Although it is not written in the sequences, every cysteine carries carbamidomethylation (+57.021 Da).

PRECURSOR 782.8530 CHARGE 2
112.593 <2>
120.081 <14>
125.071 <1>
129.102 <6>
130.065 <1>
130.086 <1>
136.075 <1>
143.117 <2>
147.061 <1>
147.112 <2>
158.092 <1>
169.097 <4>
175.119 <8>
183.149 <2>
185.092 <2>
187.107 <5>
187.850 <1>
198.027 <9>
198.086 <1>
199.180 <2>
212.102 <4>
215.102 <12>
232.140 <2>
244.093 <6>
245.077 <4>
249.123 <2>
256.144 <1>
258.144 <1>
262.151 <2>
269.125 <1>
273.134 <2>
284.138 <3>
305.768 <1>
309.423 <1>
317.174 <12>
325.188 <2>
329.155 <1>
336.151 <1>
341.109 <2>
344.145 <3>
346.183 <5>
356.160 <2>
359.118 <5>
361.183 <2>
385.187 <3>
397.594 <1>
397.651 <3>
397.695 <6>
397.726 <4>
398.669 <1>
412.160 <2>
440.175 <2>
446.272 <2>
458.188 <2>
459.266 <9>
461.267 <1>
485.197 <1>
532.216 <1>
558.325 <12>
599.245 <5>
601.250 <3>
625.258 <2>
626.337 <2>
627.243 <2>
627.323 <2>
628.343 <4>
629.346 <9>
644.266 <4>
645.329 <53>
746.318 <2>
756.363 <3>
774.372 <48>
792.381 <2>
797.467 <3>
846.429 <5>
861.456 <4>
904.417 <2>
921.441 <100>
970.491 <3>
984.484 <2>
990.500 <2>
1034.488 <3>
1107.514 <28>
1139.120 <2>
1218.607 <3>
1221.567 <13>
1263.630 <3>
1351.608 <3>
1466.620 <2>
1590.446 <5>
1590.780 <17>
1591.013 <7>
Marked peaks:
  175.119 y1
  232.140 y2
  346.183 y3
  459.266 y4
  645.329 y6
  774.372 y7
  921.441 y8
  1107.514 y9
  1221.567 y10
  215.102 b2
  344.145 b3
  458.188 b4
  644.266 b5
  158.092 y1-NH3
  329.155 y3-NH3
  627.323 y6-H2O
  756.363 y7-H2O
  904.417 y8-NH3
  440.175 b4-H2O
  627.243 b5-NH3
  187.107 a2
  244.093 internal-EN
  245.077 internal-DE
  341.109 internal-DEN-H2O
  359.118 internal-DEN
  120.081 Imm-F
Best hit: VDENWFEGELNGR (prob. 99%)
Modifications: none | Theoretical neutral mass: 1563.6954 Da | Mass error: -2.5 ppm | Neutral mass: 1563.691 Da | Stretches of unproven order: V1-D2, G8-E9

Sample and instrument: This sample is of Schistosoma mansoni origin. Conditions of this sample: material: esophageal fragment of adult worm; time: adult, 45 days after mouse infection. The digestion used trypsin. The instrument used was Q Exactive HF.